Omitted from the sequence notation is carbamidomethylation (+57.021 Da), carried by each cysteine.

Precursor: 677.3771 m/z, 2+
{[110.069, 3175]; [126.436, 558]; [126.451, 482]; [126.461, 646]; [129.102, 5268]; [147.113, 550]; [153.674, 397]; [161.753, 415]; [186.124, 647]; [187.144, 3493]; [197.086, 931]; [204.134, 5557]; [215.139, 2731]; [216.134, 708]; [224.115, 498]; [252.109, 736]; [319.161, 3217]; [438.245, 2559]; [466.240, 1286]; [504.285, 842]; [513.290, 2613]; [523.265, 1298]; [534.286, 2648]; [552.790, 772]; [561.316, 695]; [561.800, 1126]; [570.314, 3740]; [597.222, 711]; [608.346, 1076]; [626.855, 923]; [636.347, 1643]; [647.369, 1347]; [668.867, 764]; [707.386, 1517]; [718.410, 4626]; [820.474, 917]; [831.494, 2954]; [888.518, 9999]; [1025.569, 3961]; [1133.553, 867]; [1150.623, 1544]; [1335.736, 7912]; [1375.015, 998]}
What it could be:
1) TLNHGIALSKDGK	almost certain
Modified residues: none | Formula: C58H100N18O19 | Protein: Pyrroloquinoline quinone-dependent pyranose dehydrogenase beta-propeller domain-containing protein (SMACR_09305, A0A8S8ZWW0) | Organism: Sordaria macrospora | Measured neutral mass: 1352.740 Da
Fragment assignments:
imm. H: 110.069
y1-18: 129.102
y1: 147.113
y2-18: 186.124
a2: 187.144
y2: 204.134
b2: 215.139
internal SK: 216.134
internal NH-28: 224.115
internal NH: 252.109
y3: 319.161
a4: 438.245
b4: 466.240
y10-18^2: 504.285
y10^2: 513.290
b5: 523.265
y5: 534.286
y11-18^2: 561.316
y11-17^2: 561.800
y11^2: 570.314
y12^2: 626.855
b6: 636.347
y6: 647.369
precursor-17^2: 668.867
b7: 707.386
y7: 718.410
b8: 820.474
y8: 831.494
y9: 888.518
y10: 1025.569
b11: 1150.623

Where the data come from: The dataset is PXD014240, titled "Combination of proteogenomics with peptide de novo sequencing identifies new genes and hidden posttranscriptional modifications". Origin (species): Sordaria macrospora. The sample: strain: R19027 (wild type); genotype: wild type; genome: PRJNA391581; material: mycelium; time: 7 days; medium: BMM liquid medium; method: trypsin digestion, pH 8. The protease used was trypsin.